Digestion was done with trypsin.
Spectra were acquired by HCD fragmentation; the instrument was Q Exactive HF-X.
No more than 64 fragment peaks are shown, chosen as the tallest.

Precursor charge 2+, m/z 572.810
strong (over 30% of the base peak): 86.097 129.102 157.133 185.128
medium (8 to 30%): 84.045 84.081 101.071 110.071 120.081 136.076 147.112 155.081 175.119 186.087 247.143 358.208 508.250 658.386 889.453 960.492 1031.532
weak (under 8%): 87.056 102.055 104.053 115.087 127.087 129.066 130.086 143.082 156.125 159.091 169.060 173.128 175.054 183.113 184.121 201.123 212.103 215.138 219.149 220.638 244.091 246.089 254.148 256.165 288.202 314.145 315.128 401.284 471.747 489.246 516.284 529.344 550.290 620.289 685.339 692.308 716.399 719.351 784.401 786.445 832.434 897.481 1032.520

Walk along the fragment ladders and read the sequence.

The precursor is at m/z 572.810, its charge is 2+, and its neutral mass is 1143.605 Da.

y ions read from the C-terminal end; the starting point is water plus a proton (19.018):
y1 175.119: +156.101 = R
y2 288.202: +113.083 = L/I
y3 401.284: +113.082 = L/I
y4 529.344: +128.060 = Q
y5 658.386: +129.042 = E
y6 786.445: +128.059 = Q
y7 889.453: +103.008 = C
y8 960.492: +71.039 = A
y9 1031.532: +71.040 = A
From: last y ion; to: whole peptide (MH+); difference: 113.08 = L/I

Stepping through the b ions from the N-terminus, beginning from a proton (1.007):
b2 185.128: +184.121 = a gap that could be A + L/I
b3 256.165: +71.037 = A

IAACQEQILR is the matched peptide, and its calculated mass is 1143.607 Da. The mass differences alone cannot distinguish L from I.

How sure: 99%
Ions assigned: imm E-H2O at 84.045 | imm L/I at 86.097 | imm Q at 101.071 | imm E at 102.055 | int(AA-CO) at 115.087 | int(AA) at 143.082 | a2 at 157.133 | int(AC) at 175.054 | y1 at 175.119 | b2 at 185.128 | int(AAC) at 246.089 | b3 at 256.165 | y2 at 288.202 | y3 at 401.284 | y8-H2O^2+ at 471.747 | y4 at 529.344 | y5 at 658.386 | y6 at 786.445 | y7 at 889.453 | y8 at 960.492 | y9 at 1031.532